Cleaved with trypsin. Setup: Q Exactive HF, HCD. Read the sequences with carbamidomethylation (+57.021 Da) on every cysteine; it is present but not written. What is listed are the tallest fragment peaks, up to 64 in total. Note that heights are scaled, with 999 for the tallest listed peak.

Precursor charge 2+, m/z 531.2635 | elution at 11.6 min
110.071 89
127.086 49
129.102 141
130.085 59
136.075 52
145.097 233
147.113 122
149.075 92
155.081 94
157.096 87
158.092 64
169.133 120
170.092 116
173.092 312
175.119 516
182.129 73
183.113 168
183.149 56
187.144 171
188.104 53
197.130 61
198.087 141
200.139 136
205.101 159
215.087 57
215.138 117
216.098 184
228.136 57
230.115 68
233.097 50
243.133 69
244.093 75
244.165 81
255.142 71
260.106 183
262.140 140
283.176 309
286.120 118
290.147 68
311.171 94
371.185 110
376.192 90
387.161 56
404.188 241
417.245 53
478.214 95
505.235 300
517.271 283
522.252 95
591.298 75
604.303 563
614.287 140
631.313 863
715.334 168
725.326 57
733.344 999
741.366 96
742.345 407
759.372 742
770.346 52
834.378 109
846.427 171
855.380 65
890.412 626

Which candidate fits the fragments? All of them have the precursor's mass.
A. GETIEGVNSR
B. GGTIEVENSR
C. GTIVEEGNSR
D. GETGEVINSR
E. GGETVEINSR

Which one? B, GGTIEVENSR. Count the b and y ions that match: 2 for A, 7 for B, 2 for C, 2 for D and 3 for E.

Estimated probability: 0.99
Annotation:
- y1-NH3, 158.092
- y1, 175.119
- a3, 188.104
- b3-H2O, 198.087
- b3, 216.098
- b4-H2O, 311.171
- y3, 376.192
- y4, 505.235
- precursor-H2O^2+, 522.252
- y5, 604.303
- y6-H2O, 715.334
- y6, 733.344
- y7, 846.427